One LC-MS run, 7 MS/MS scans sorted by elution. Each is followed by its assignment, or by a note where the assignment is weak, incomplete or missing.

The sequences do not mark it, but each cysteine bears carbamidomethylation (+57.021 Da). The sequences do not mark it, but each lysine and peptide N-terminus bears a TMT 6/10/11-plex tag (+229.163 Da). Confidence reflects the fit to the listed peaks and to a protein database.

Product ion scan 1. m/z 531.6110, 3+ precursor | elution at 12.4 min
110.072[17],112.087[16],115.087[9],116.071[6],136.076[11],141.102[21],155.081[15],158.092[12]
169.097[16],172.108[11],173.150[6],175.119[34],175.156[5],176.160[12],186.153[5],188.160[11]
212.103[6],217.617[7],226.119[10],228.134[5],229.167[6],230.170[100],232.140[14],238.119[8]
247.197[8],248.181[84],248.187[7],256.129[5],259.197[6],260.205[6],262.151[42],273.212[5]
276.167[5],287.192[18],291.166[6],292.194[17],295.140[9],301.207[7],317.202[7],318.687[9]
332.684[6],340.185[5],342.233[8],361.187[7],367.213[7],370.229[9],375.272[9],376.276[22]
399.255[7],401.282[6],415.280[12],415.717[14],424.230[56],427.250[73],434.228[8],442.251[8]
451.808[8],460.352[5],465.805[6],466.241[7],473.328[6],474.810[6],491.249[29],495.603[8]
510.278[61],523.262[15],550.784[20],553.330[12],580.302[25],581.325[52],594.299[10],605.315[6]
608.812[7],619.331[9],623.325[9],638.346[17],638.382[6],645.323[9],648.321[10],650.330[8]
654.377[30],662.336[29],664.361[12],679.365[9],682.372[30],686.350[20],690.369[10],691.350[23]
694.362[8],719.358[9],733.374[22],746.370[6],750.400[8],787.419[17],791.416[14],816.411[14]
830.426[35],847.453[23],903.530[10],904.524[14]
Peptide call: GM[Oxidation]GPGTPAGYGR[Methyl]GR
Probability correct: 85%
Elemental formula: C64[13C]4H110N21[15N]O20S
Explained intensity: 49%
Backbone bonds with an ion: 9 of 13
Taxon: Homo sapiens
Ion assignments: 112.09 -> Imm-R-NH3; 136.08 -> Imm-Y; 158.09 -> y_1-NH3; 175.12 -> y_1; 212.10 -> internal GPG; 226.12 -> internal PAG; 230.17 -> whole tag; 232.14 -> y_2; 238.12 -> internal PGT-H2O; 256.13 -> internal PGT; 259.20 -> a_1; 287.19 -> b_1; 340.19 -> y_6++; 370.23 -> b_2-CH4SO; 415.72 -> y_8-NH3++; 424.23 -> y_8++; 427.25 -> b_3-CH4SO; 434.23 -> b_2; 442.25 -> y_4-NH3; 466.24 -> y_9-NH3++; 491.25 -> b_3; 510.28 -> precursor-CH4SO+++; 580.30 -> y_12++; 581.33 -> b_5-CH4SO; 605.32 -> y_5-NH3; 645.32 -> b_5; 662.34 -> y_6-NH3; 679.37 -> y_6; 682.37 -> b_6-CH4SO; 733.37 -> y_7-NH3; 746.37 -> b_6; 750.40 -> y_7; 830.43 -> y_8-NH3; 847.45 -> y_8

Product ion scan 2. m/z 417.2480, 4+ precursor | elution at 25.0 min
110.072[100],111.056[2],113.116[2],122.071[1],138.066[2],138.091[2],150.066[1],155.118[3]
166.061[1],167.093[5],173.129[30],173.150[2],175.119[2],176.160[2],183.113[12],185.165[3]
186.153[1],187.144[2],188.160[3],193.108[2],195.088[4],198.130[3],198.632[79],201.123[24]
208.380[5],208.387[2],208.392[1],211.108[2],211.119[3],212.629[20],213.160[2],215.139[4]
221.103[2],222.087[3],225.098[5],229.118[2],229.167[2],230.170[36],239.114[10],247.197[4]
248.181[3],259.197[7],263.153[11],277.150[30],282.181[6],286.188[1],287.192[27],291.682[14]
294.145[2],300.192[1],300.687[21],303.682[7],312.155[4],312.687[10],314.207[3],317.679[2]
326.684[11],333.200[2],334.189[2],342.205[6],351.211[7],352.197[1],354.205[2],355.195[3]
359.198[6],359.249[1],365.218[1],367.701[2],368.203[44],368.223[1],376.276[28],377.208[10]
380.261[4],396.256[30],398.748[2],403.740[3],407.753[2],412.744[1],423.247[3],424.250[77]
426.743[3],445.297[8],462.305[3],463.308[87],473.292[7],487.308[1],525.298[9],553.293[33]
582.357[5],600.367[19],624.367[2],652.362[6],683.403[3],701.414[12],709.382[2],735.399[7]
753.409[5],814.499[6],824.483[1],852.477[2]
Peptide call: GHEVTVLTHSK
Probability correct: 99%
Elemental formula: C68[13C]8H126N18[15N]2O21
Explained intensity: 79%
Backbone bonds with an ion: 10 of 10
Taxon: Homo sapiens
Ion assignments: 110.07 -> Imm-H; 173.13 -> internal VT-CO; 183.11 -> internal VT-H2O; 185.17 -> internal VL-CO; 187.14 -> internal LT-CO; 201.12 -> internal VT; 211.11 -> internal EV-H2O; 211.12 -> internal TH-CO; 212.63 -> b_2++; 213.16 -> internal VL; 215.14 -> internal LT; 221.10 -> internal TH-H2O; 225.10 -> internal HS; 229.12 -> internal EV; 230.17 -> whole tag; 239.11 -> internal TH; 259.20 -> a_1; 277.15 -> b_3++; 282.18 -> internal VTV-H2O; 287.19 -> b_1; 291.68 -> y_3-H2O++; 300.19 -> internal VTV; 300.69 -> y_3++; 314.21 -> internal TVL; 317.68 -> b_4-H2O++; 326.68 -> b_4++; 334.19 -> internal LTH-H2O; 342.21 -> y_4-H2O++; 351.21 -> y_4++; 352.20 -> internal LTH; 359.25 -> y_1-NH3; 368.20 -> b_5-H2O++; 376.28 -> y_1; 377.21 -> b_5++; 396.26 -> a_2; 398.75 -> y_5-H2O++; 407.75 -> y_5++; 412.74 -> precursor-H2O++++; 424.25 -> b_2; 426.74 -> b_6++; 445.30 -> y_2-H2O; 463.31 -> y_2; 525.30 -> a_3; 553.29 -> b_3; 582.36 -> y_3-H2O; 600.37 -> y_3; 624.37 -> a_4; 652.36 -> b_4; 683.40 -> y_4-H2O; 701.41 -> y_4; 735.40 -> b_5-H2O; 753.41 -> b_5; 814.50 -> y_5; 824.48 -> a_6; 852.48 -> b_6

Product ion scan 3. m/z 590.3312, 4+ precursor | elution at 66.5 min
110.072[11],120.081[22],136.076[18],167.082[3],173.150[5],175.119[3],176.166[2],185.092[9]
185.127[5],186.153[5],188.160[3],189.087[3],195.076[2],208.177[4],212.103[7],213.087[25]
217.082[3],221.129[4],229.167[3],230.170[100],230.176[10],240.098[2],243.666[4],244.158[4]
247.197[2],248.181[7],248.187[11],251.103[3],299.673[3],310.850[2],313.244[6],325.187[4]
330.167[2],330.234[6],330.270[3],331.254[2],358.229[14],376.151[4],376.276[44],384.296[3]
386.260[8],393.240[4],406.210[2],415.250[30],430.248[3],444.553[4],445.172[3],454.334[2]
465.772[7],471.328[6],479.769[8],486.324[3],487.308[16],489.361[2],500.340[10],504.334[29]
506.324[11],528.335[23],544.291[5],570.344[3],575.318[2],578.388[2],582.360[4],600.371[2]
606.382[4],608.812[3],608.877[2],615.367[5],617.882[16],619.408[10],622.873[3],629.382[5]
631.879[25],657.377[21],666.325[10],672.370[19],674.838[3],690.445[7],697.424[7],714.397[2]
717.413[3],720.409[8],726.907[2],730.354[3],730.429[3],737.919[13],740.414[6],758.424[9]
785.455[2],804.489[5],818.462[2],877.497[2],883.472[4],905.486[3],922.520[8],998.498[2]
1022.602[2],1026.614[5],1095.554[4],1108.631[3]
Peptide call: QGLETFKPDYSEQK picked at isotope +1
Probability correct: 99%
Elemental formula: C98[13C]12H172N21[15N]3O32
Explained intensity: 62%
Backbone bonds with an ion: 12 of 13
Taxon: Homo sapiens
Ion assignments: 120.08 -> Imm-F; 136.08 -> Imm-Y; 185.09 -> internal PD-CO; 189.09 -> internal SE-CO; 213.09 -> internal PD; 217.08 -> internal SE; 230.17 -> whole tag; 244.16 -> y_2-NH3++; 251.10 -> internal YS; 330.23 -> a_1; 358.23 -> b_1; 376.15 -> internal PDY; 376.28 -> y_1; 415.25 -> b_2; 486.32 -> y_2-H2O; 487.31 -> y_2-NH3; 500.34 -> a_3; 504.33 -> y_2; 528.34 -> b_3; 570.34 -> internal KPD; 606.38 -> internal TFK; 615.37 -> y_3-H2O; 622.87 -> b_7-H2O++; 629.38 -> a_4; 631.88 -> b_7++; 657.38 -> b_4; 717.41 -> internal FKPD; 720.41 -> y_4; 726.91 -> y_8++; 730.43 -> a_5; 737.92 -> b_9++; 740.41 -> b_5-H2O; 758.42 -> b_5; 877.50 -> a_6; 883.47 -> y_5; 905.49 -> b_6; 998.50 -> y_6; 1095.55 -> y_7

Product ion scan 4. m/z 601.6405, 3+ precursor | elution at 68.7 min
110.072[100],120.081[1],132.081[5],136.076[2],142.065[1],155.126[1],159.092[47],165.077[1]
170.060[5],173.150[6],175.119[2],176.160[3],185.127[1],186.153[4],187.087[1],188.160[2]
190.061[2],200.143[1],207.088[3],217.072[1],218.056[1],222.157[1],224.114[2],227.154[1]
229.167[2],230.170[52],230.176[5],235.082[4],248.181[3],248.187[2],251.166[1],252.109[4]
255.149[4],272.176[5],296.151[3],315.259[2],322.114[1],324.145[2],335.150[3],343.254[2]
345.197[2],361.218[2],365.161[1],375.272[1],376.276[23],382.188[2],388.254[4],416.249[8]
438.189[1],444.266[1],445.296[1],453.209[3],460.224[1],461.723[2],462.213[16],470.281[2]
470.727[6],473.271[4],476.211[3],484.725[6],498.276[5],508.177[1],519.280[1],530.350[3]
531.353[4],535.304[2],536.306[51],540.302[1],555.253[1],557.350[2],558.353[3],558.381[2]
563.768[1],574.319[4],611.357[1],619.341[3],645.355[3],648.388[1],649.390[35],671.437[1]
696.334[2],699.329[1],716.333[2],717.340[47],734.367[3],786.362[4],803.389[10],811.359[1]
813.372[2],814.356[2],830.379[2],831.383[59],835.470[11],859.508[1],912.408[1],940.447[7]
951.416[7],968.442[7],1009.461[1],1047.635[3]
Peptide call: WGEDNHWICK
Probability correct: 99%
Elemental formula: C76[13C]8H121N19[15N]2O21S
Explained intensity: 74%
Backbone bonds with an ion: 8 of 9
Taxon: Homo sapiens
Ion assignments: 110.07 -> Imm-H; 159.09 -> Imm-W; 224.11 -> internal NH-CO; 230.17 -> whole tag; 252.11 -> internal NH; 296.15 -> internal HW-CO; 324.15 -> internal HW; 376.28 -> y_1; 388.25 -> a_1; 416.25 -> b_1; 438.19 -> internal NHW; 473.27 -> b_2; 476.21 -> b_6-NH3++; 484.73 -> b_6++; 519.28 -> y_2-NH3; 536.31 -> y_2; 574.32 -> a_3; 649.39 -> y_3; 699.33 -> b_4-H2O; 717.34 -> b_4; 803.39 -> a_5; 813.37 -> b_5-H2O; 814.36 -> b_5-NH3; 831.38 -> b_5; 835.47 -> y_4; 940.45 -> a_6; 951.42 -> b_6-NH3; 968.44 -> b_6

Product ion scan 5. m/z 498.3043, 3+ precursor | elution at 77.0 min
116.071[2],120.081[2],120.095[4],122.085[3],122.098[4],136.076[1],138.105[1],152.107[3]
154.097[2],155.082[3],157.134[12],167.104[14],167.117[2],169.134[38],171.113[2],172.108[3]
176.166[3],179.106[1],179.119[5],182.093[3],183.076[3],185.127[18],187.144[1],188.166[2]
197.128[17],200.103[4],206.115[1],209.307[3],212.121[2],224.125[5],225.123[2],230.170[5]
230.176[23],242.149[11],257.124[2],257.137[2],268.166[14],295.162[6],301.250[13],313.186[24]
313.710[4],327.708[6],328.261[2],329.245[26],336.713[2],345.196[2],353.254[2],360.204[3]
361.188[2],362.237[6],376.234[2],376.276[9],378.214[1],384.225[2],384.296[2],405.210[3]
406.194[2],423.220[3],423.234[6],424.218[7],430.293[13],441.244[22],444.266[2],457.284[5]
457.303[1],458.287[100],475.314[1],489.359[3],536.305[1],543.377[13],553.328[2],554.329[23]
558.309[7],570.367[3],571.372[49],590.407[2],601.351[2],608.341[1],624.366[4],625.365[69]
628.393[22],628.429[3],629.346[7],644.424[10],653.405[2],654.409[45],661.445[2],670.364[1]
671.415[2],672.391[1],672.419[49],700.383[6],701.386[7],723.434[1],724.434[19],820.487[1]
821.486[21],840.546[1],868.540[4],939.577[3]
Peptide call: VEITTETIK picked at isotope +1
Probability correct: 90%
Elemental formula: C61[13C]8H120N12[15N]2O21
Explained intensity: 39%
Backbone bonds with an ion: 7 of 8
Taxon: Homo sapiens
Ion assignments: 230.17 -> whole tag; 329.25 -> b_1; 376.28 -> y_1; 430.29 -> a_2; 458.29 -> b_2; 489.36 -> y_2; 543.38 -> a_3; 571.37 -> b_3; 590.41 -> y_3; 644.42 -> a_4; 654.41 -> b_4-H2O; 672.42 -> b_4; 820.49 -> y_5; 821.49 -> y_5 M+1

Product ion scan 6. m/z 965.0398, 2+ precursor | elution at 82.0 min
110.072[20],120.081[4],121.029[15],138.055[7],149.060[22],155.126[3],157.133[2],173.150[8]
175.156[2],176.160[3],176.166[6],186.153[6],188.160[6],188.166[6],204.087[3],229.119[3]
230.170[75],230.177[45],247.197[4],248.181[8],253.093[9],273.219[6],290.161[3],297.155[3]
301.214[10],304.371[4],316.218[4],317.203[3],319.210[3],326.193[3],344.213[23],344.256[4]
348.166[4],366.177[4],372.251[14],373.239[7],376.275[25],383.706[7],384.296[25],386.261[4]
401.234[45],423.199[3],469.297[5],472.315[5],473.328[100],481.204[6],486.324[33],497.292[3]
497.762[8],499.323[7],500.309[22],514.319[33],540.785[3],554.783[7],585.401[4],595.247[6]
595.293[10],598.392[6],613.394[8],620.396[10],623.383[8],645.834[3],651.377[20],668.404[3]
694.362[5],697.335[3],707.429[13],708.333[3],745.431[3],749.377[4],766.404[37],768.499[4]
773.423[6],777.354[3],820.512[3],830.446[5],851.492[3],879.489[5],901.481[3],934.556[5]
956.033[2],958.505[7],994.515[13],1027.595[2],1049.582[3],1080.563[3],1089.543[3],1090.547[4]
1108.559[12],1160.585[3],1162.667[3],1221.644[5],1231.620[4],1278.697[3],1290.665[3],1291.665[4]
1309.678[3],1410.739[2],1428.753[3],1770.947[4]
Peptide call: NGIHDLDNISFPK picked at isotope +1
Probability correct: 99%
Elemental formula: C81[13C]8H140N20[15N]2O25
Explained intensity: 59%
Backbone bonds with an ion: 12 of 12
Taxon: Homo sapiens
Ion assignments: 110.07 -> Imm-H; 120.08 -> Imm-F; 229.12 -> internal DL; 230.17 -> whole tag; 253.09 -> internal HD; 316.22 -> a_1; 344.21 -> b_1; 366.18 -> internal IHD; 373.24 -> a_2; 376.28 -> y_1; 401.23 -> b_2; 423.20 -> internal GIHD; 473.33 -> y_2; 481.20 -> internal HDLD; 486.32 -> a_3; 497.29 -> b_3-NH3; 497.76 -> b_7++; 514.32 -> b_3; 554.78 -> b_8++; 620.40 -> y_3; 623.38 -> a_4; 645.83 -> b_10-H2O++; 651.38 -> b_4; 707.43 -> y_4; 749.38 -> b_5-NH3; 766.40 -> b_5; 820.51 -> y_5; 851.49 -> a_6; 879.49 -> b_6; 934.56 -> y_6; 994.52 -> b_7; 1049.58 -> y_7; 1080.56 -> a_8; 1090.55 -> b_8-H2O; 1108.56 -> b_8; 1162.67 -> y_8; 1221.64 -> b_9; 1290.67 -> b_10-H2O; 1291.67 -> b_10-H2O M+1

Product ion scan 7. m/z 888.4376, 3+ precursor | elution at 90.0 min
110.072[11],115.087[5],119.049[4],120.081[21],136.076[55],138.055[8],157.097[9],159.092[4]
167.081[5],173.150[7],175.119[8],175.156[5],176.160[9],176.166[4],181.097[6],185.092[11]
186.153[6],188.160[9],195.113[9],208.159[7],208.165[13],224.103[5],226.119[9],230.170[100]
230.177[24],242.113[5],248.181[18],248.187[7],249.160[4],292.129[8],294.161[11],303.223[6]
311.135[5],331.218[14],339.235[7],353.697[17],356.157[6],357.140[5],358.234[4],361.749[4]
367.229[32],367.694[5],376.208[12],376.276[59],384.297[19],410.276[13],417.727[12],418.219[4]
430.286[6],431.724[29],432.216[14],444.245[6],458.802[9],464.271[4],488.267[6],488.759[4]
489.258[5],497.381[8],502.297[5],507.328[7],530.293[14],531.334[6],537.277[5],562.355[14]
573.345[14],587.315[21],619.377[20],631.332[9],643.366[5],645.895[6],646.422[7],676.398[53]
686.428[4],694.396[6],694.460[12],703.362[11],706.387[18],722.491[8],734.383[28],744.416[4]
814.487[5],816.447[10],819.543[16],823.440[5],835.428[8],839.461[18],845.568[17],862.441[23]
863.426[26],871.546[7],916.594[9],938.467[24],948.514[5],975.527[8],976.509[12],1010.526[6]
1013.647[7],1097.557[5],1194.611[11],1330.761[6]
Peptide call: HYGFQ[Deamidated]LYQSDPSGNYGGWK
Probability correct: 60%
Other candidates: HYGFQLYQ[Deamidated]SDPSGNYGGWK, 35%
The doubt is over which residue is modified.
Taxon: Homo sapiens
Ion assignments, taking the likeliest candidate: 110.07 -> Imm-H; 120.08 -> Imm-F; 136.08 -> Imm-Y; 159.09 -> Imm-W; 224.10 -> internal PSG-H2O; 230.17 -> whole tag; 242.11 -> internal PSG; 294.16 -> b_3++; 339.24 -> a_1; 356.16 -> internal PSGN; 357.14 -> internal DPSG; 367.23 -> b_1; 367.69 -> b_4++; 376.28 -> y_1; 432.22 -> b_5++; 488.76 -> b_6++; 489.26 -> b_6++ M+1; 502.30 -> a_2; 530.29 -> b_2; 562.36 -> y_2; 587.32 -> b_3; 619.38 -> y_3; 676.40 -> y_4; 706.39 -> a_4; 734.38 -> b_4; 835.43 -> a_5; 839.46 -> y_5; 863.43 -> b_5; 948.51 -> a_6; 976.51 -> b_6; 1010.53 -> y_7; 1097.56 -> y_8; 1194.61 -> y_9

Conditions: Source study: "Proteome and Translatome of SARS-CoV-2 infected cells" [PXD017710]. Organism: Homo sapiens. Proteolytic enzyme: trypsin. Fragmentation was carried out by HCD, with Q Exactive HF as the instrument.